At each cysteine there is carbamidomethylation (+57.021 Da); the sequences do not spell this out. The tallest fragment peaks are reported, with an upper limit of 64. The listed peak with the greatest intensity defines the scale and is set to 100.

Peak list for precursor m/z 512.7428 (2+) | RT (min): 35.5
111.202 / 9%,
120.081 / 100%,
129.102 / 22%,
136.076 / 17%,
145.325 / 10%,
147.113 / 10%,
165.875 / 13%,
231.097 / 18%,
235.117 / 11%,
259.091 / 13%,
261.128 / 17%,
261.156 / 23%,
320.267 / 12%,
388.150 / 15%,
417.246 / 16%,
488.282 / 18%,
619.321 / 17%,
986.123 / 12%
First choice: EEFMAGVNK
Assignment confidence: very high, 99%
Mods: none | Elemental formula: C44H69N11O15S | Monoisotopic mass: 1023.4695 Da | Explained intensity: 71% | Bond coverage: 6 of 8 | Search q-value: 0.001 | Protein match: Anthranilate synthase component 1 (trpE, A2RH49) | Species: Bacillus amyloliquefaciens | Order not fixed by the main ion series: G6-V7
Identified fragments:
111.202 / 9% ?,
120.081 / 100% imm. F,
129.102 / 22% y1-H2O,
136.076 / 17% ?,
145.325 / 10% ?,
147.113 / 10% y1,
165.875 / 13% ?,
231.097 / 18% a2,
235.117 / 11% ?,
259.091 / 13% b2,
261.128 / 17% ?,
261.156 / 23% y2,
320.267 / 12% ?,
388.150 / 15% b3-H2O,
417.246 / 16% y4,
488.282 / 18% y5,
619.321 / 17% y6,
986.123 / 12% ?

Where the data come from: Species: Bacillus amyloliquefaciens. Experimental condition: strain: Ba168 (CGMCC 6462); material: culture supernatant proteins; medium: inorganic nitrogen medium (glucose, ammonium sulfate); time: 72 h; extract: ammonium sulfate precipitate, tryptic digest. Proteins were proteolysed with trypsin. Spectra were acquired on Q Exactive.